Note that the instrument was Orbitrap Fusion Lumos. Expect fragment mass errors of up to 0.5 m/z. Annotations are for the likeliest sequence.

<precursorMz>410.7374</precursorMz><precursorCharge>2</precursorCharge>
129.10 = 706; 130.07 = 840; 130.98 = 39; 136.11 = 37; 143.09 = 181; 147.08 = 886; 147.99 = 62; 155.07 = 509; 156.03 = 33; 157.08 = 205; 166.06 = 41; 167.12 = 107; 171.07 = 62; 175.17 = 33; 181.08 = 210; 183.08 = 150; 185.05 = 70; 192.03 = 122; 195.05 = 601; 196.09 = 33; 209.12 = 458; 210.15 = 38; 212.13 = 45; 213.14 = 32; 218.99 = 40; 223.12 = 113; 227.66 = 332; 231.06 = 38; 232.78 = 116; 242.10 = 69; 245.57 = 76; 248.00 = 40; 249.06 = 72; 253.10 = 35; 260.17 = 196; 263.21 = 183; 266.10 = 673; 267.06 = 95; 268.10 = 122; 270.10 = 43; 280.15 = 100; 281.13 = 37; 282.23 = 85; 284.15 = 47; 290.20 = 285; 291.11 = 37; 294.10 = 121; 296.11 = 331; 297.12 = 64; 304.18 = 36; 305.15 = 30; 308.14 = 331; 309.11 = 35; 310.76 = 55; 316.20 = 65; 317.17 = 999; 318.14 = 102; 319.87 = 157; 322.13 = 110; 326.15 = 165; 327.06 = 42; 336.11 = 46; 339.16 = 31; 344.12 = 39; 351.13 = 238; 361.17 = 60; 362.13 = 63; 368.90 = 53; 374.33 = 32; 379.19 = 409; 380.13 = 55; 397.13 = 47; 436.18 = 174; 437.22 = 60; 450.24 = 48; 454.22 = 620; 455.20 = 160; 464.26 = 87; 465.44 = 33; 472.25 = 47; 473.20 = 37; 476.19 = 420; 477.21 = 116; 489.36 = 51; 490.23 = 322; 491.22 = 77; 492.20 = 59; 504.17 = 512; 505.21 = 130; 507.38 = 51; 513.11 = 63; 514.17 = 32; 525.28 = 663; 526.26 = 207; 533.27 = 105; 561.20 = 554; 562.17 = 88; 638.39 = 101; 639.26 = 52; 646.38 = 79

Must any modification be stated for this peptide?
Yes. Present: ammonia loss on the N-terminus.

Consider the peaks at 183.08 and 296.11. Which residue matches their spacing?
Here the gap is 113.03, a match for leucine or isoleucine (L/I) with its residue mass of 113.08.

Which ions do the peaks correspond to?
| m/z | ion |
|---|---|
| 147.08 | y1 +K |
| 260.17 | y2 +L |
| 317.17 | y3 +G |
| 454.22 | y4 +H |
| 227.66 | y4 2+ |
| 525.28 | y5 +A |
| 263.21 | y5 2+ |
| 638.39 | y6 +L |
| 319.87 | y6 2+ |
| 183.08 | b2 +[Ammonia-loss]-QA |
| 296.11 | b3 +L |
| 504.17 | b5 +AH |
| 561.20 | b6 +G |
| 129.10 | y1-H2O |
| 242.10 | y2-H2O |
| 166.06 | b2-NH3 |
| 155.07 | a2 |
| 268.10 | a3 |
| 533.27 | a6 |
| 455.20 | y4 M+1 |
| 505.21 | b5 M+1 |
| 526.26 | y5 M+1 |
| 562.17 | b6 M+1 |
| 639.26 | y6 M+1 |

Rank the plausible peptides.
{"[Ammonia-loss]-QALAHGLK": "very high, 99%"}

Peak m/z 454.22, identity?
Peak at m/z 454.22, assigned y4: the last 4 residues (HGLK), charge 1+.

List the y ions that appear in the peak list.
y1, y2, y3, y4, y5 and y6.

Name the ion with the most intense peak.
That peak, m/z 317.17, is y3: the last 3 residues (GLK), charge 1+.